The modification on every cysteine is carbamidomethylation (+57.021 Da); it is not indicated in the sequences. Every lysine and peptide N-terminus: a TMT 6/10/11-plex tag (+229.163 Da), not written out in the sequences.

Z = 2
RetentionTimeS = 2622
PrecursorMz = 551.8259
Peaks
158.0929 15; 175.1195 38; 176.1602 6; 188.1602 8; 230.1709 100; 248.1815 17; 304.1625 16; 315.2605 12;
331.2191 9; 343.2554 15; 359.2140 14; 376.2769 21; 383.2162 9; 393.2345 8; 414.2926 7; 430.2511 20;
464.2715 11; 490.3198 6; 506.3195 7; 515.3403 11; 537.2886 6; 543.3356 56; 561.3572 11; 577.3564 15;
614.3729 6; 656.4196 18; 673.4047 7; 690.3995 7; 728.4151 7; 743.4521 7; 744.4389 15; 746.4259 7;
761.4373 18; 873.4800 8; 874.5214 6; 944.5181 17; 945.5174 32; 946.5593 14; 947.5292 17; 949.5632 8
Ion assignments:
158.0929 y1-NH3
175.1195 y1
230.1709 tag ion
331.2191 a1
359.2140 b1
430.2511 b2
515.3403 a3
543.3356 b3
656.4196 b4
673.4047 y6
743.4521 b5
744.4389 y7
Candidate: EALISQGR
Posterior probability: 99%
Alternative assignments: none close
Modified residues: only the fixed ones; Elemental formula: C44[13C]4H84N13[15N]O15; Calculated monoisotopic mass: 1101.6345 Da; Cleavages seen: 6 of 7; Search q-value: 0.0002; Protein match: Coiled-coil domain-containing protein 127 (Ccdc127, Q3TC33); Location: 104-111

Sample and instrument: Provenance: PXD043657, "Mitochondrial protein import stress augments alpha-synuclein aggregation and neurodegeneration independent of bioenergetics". In terms of species, the sample is from Mus musculus. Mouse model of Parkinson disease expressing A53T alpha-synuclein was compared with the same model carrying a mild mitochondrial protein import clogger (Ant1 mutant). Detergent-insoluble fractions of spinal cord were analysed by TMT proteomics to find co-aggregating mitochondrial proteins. Recorded for this sample: material: spinal cord, Triton X-100 insoluble fraction; extract: 0.5% Triton X-100 insoluble fraction. Digestion protease: trypsin. Measured on Orbitrap Fusion Lumos.